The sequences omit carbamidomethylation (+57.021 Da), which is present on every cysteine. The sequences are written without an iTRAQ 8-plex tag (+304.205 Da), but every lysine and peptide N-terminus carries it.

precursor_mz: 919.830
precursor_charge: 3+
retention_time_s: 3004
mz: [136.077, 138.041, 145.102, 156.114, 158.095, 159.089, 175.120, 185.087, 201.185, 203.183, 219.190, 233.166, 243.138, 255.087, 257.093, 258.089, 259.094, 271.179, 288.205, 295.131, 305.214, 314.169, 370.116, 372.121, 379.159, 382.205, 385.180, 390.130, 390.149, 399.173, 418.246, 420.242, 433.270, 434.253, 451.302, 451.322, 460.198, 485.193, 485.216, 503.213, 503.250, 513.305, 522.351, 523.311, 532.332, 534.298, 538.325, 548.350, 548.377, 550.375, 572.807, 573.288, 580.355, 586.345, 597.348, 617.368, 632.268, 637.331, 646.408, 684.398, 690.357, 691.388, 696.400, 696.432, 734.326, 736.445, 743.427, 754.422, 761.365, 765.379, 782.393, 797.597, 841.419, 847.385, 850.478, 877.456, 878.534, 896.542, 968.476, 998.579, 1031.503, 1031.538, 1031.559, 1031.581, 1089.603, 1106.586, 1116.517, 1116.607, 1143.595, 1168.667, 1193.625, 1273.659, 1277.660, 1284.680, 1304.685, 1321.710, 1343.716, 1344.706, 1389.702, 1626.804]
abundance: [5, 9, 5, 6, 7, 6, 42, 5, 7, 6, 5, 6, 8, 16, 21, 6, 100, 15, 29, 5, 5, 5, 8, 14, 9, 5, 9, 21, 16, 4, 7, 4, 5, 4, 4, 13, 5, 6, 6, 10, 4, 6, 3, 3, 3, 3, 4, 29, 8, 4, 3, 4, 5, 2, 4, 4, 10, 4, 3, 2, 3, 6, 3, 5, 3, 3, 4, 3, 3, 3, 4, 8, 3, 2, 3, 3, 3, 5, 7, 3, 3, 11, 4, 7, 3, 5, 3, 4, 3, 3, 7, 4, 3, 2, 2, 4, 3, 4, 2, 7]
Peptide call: QGAGGNEIIEALIANSATYEK (prob. 90%)
Share of listed intensity explained: 8% | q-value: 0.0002 | Stretches of unproven order: G2-I8, I9-E10, L12-T18
Fragment annotation: 136.077 is Y immonium; 305.214 is tag ion; 433.270 is b1; 451.322 is y1; 580.355 is y2; 743.427 is y3; 1031.538 is b8; 1273.659 is b10; 1344.706 is b11

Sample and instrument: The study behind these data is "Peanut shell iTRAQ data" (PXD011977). The biological material was derived from Arachis hypogaea. The sample: run type: fraction series; material: shell; extract: high-pH reversed-phase peptide fraction; itraq channels: mixed treatment conditions. The protease used was trypsin. Instrument = TripleTOF 5600.